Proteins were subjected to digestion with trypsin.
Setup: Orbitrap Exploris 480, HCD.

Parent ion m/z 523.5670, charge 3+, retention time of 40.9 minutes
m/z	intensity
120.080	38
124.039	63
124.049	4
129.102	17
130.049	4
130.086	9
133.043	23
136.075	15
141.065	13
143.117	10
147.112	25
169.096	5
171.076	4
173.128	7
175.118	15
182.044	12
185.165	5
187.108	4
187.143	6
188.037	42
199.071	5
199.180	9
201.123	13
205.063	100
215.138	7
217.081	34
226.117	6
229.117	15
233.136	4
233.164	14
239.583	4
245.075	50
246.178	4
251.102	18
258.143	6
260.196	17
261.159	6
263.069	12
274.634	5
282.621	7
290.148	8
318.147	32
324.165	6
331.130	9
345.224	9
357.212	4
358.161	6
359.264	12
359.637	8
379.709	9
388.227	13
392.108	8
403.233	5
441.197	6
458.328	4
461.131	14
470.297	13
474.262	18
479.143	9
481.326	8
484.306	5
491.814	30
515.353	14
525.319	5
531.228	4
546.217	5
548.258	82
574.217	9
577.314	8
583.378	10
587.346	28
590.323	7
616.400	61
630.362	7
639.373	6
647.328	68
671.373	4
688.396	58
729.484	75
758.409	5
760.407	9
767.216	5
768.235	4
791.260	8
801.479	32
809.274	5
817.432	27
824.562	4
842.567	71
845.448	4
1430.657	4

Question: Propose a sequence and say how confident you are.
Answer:
1) DM[+15.9949]ESIC[+57.0215]GLVC[+57.0215]NVR (near certain, 99%)

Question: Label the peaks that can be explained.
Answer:
mz,ion
133.043,C(cam) immonium
175.118,y1
199.071,b2-CH4SO
263.069,b2
274.634,y4²⁺
324.165,y5²⁺
388.227,y3
392.108,b3
461.131,b4-H2O
479.143,b4
531.228,y4-NH3
548.258,y4
574.217,b5-H2O
647.328,y5
760.407,y6
791.260,b7-H2O
809.274,b7
817.432,y7

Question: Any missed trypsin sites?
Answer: Count: 0.

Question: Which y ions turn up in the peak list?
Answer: y1, y3, y4, y5, y6 and y7.